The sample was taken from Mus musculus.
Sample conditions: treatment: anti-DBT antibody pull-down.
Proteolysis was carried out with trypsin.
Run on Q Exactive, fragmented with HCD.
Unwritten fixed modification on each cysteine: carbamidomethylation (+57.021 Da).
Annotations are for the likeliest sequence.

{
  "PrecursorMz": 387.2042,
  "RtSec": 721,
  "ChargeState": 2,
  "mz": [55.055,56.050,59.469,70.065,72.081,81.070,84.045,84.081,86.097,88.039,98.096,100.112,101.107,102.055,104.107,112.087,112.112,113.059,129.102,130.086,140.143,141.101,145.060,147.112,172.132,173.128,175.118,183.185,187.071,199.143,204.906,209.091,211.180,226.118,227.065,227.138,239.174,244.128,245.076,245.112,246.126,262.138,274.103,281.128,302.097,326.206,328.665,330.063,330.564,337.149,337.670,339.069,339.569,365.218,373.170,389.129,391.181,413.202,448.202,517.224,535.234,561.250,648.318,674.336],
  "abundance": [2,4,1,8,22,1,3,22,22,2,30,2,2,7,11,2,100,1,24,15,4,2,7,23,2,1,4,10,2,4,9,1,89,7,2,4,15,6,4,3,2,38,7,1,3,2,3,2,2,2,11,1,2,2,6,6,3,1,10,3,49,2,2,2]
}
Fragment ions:
147.112  y1
262.138  y2
391.181  y3
448.202  y4
535.234  y5
648.318  y6
239.174  b2
326.206  b3
129.102  y1-H2O
130.086  y1-NH3
244.128  y2-H2O
245.112  y2-NH3
373.170  y3-H2O
517.224  y5-H2O
365.218  b4-H2O
98.096  a1
211.180  a2
145.060  int SG
187.071  int GE
227.065  int ED-H2O
245.076  int ED
274.103  int SGE
302.097  int GED
389.129  int SGED
72.081  imm(V)
84.045  imm(E-H2O)
84.081  imm(K-NH3)
86.097  imm(L/I)
88.039  imm(D)
101.107  imm(K)
102.055  imm(E)
Peptide: (+26)-VLSGEDK [fairly confident]
Explained intensity: 67% | Bond coverage: 6 of 6 | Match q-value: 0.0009 | Measured neutral mass: 772.394 Da